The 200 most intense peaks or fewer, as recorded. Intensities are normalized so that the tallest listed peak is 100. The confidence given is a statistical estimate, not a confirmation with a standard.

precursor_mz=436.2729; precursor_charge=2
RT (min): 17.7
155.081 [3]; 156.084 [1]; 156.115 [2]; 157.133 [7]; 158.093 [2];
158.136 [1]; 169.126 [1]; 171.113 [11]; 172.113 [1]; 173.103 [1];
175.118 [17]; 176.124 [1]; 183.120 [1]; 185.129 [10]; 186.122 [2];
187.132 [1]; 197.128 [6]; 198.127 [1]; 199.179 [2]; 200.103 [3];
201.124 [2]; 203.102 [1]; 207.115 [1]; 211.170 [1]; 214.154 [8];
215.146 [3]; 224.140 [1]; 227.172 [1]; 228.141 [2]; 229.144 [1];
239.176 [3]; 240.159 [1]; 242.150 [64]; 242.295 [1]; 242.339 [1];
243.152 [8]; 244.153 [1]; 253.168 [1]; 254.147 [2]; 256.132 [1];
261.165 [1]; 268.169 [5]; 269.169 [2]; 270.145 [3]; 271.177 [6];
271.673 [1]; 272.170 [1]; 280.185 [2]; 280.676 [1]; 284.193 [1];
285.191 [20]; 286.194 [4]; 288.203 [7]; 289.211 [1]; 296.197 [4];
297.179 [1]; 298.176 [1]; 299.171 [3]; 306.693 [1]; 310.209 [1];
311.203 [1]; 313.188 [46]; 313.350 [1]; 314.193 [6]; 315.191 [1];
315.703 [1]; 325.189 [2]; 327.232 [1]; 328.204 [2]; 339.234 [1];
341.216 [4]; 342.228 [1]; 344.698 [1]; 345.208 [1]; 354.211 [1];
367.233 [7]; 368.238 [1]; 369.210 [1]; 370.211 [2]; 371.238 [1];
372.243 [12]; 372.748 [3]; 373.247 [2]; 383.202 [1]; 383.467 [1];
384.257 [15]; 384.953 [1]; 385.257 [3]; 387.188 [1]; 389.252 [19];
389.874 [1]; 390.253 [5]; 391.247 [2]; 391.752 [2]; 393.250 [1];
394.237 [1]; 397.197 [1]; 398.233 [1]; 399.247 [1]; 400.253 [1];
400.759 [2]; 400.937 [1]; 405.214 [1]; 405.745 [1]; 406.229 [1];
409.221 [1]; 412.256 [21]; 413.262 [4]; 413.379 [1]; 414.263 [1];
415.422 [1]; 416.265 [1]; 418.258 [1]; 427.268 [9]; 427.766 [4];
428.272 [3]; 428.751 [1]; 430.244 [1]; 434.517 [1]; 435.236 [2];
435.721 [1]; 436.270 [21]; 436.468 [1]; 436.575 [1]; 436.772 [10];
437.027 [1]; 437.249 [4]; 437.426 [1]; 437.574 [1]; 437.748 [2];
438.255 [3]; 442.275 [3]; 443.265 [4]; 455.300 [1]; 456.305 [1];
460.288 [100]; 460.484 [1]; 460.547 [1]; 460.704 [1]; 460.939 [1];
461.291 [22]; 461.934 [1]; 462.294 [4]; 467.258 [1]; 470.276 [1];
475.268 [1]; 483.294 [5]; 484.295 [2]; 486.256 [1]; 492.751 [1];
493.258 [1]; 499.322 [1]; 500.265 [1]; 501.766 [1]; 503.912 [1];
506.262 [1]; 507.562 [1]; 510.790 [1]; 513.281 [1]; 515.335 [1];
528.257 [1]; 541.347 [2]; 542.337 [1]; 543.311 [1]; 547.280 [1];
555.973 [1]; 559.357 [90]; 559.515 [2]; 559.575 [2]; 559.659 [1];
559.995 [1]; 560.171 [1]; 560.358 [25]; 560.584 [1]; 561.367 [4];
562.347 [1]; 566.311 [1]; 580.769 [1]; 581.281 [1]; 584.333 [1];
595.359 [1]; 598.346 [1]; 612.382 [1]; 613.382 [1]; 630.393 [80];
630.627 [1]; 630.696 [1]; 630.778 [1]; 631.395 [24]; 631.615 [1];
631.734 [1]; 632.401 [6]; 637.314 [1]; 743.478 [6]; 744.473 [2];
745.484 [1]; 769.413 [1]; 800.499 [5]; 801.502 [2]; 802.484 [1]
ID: AGLAVATLR
Est. probability: 99%
Mods: none
Formula: C38H70N12O11
Monoisotopic mass: 870.5287 Da
Bond coverage: 8 of 8
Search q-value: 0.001
Measured neutral mass: 870.531 Da
Explained peaks: 175.118 [y1]; 288.203 [y2]; 389.252 [y3]; 460.288 [y4]; 559.357 [y5]; 280.185 [y5(2+)]; 630.393 [y6]; 315.703 [y6(2+)]; 743.478 [y7]; 372.243 [y7(2+)]; 800.499 [y8]; 242.150 [b3]; 313.188 [b4]; 412.256 [b5]; 483.294 [b6]; 158.093 [y1-NH3]; 271.177 [y2-NH3]; 371.238 [y3-H2O]; 442.275 [y4-H2O]; 443.265 [y4-NH3]; 541.347 [y5-H2O]; 612.382 [y6-H2O]; 306.693 [y6-H2O(2+)]; 391.752 [y8-H2O(2+)]; 224.140 [b3-H2O]; 214.154 [a3]; 285.191 [a4]; 455.300 [a6]; 427.268 [p-H2O(2+)]; 436.270 [p(2+)]; 157.133 [LA-CO internal]; 171.113 [GL internal]; 185.129 [LA internal]; 341.216 [GLAV internal]; 158.136 [LA-CO internal iso1]; 176.124 [y1 iso1]; 243.152 [b3 iso1]; 244.153 [b3 iso2]; 286.194 [a4 iso1]; 314.193 [b4 iso1]; 372.748 [y7(2+) iso1]; 373.247 [y7(2+) iso2]; 390.253 [y3 iso1]; 413.262 [b5 iso1]; 414.263 [b5 iso2]; 427.766 [p-H2O(2+) iso1]; 428.272 [p-H2O(2+) iso2]; 436.772 [p(2+) iso1]; 484.295 [b6 iso1]; 613.382 [y6-H2O iso1]; 801.502 [y8 iso1]

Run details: The sample originates from Akkermansia muciniphila ATCC BAA-835. Whole-cell proteins separated by SDS-PAGE, in-gel reduced, alkylated and trypsin digested; nano-LC-MS/MS on nanoACQUITY UPLC with LTQ Orbitrap XL or Eksigent nanoLC-2D with LTQ XL. Sample details: strain: ATCC BAA-835; material: whole cells. The sample was digested using trypsin.